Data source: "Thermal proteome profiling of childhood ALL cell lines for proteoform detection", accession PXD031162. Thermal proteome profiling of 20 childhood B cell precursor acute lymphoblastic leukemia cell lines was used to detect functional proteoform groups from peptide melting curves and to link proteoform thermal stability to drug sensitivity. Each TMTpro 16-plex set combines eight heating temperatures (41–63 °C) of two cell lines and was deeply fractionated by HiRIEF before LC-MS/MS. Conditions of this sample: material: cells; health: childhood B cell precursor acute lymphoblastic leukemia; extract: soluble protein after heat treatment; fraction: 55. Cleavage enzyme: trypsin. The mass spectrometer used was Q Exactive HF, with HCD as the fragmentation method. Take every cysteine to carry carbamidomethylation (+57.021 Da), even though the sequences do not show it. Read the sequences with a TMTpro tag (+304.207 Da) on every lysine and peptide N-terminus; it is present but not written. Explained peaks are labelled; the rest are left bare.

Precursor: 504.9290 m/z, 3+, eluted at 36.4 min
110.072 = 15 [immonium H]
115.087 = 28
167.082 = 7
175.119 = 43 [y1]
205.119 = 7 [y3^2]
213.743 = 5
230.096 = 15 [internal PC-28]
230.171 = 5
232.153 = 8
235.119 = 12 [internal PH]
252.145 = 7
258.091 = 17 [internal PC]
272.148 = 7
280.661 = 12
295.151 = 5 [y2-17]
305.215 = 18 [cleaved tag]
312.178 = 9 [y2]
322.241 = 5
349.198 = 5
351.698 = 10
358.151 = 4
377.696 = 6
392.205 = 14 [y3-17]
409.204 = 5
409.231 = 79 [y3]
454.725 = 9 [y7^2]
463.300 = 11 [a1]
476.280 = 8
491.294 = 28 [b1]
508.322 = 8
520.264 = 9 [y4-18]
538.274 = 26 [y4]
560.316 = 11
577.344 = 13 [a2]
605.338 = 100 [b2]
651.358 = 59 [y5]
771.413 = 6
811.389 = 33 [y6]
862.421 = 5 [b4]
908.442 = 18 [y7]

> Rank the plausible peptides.
WNPCLEPHR [99%]

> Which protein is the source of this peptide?
Biotinidase (BTD, P43251), residues 140 to 148.

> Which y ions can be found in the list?
y1, y2, y3, y4, y5, y6 and y7.